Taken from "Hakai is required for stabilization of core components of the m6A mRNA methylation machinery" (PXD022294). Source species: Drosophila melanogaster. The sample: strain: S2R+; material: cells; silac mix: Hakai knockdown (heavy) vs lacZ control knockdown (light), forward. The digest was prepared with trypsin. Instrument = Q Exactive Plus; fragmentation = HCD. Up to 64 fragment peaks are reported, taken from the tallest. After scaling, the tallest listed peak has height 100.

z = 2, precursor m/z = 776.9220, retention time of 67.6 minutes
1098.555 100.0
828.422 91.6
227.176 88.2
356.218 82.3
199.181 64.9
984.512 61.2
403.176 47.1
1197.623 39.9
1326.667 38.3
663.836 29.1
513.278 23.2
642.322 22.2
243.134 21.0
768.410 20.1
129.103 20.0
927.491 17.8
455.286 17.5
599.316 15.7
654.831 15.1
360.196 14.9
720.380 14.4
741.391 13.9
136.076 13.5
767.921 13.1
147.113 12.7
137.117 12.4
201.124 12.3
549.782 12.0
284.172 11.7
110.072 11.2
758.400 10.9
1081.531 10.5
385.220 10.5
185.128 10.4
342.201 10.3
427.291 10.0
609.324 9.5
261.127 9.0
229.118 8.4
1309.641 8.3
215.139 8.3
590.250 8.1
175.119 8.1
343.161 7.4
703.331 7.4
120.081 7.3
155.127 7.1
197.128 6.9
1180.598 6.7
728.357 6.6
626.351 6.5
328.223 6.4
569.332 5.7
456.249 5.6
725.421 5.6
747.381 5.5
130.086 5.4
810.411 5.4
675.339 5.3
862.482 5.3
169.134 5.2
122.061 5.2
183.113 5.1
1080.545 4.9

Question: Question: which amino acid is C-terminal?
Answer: Lysine (K).

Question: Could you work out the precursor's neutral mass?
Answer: 1551.829 Da, from (m/z − 1.00728) × 2.

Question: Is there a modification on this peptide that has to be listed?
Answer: None.

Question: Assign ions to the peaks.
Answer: immonium H = 110.072, y1-H2O = 129.103, y1-NH3 = 130.086, y1 = 147.113, a2 = 199.181, int. EV-CO = 201.124, int. LE-CO = 215.139, b2 = 227.176, int. EV = 229.118, int. LE = 243.134, y2 = 284.172, a3 = 328.223, int. LEV = 342.201, int. EVN = 343.161, b3 = 356.218, y3 = 385.220, a4 = 427.291, b4 = 455.286, int. LEVN = 456.249, y5 = 513.278, y11²⁺ = 549.782, b5 = 569.332, y12²⁺ = 599.316, b6-NH3 = 609.324, b6 = 626.351, y6 = 642.322, y13-H2O²⁺ = 654.831, y13²⁺ = 663.836, y14²⁺ = 720.380, b7 = 725.421, y7 = 741.391, precursor-H2O²⁺ = 767.921, precursor-NH3²⁺ = 768.410, y8-H2O = 810.411, y8 = 828.422, y9 = 927.491, y10 = 984.512, y11-NH3 = 1081.531, y11 = 1098.555, y12-NH3 = 1180.598, y12 = 1197.623, y13-NH3 = 1309.641, y13 = 1326.667

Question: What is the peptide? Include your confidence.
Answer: ILEVNGVSVEGATHK 0.99

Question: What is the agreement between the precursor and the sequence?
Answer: The m/z should be 776.9201 in theory, so the error is +2.4 ppm.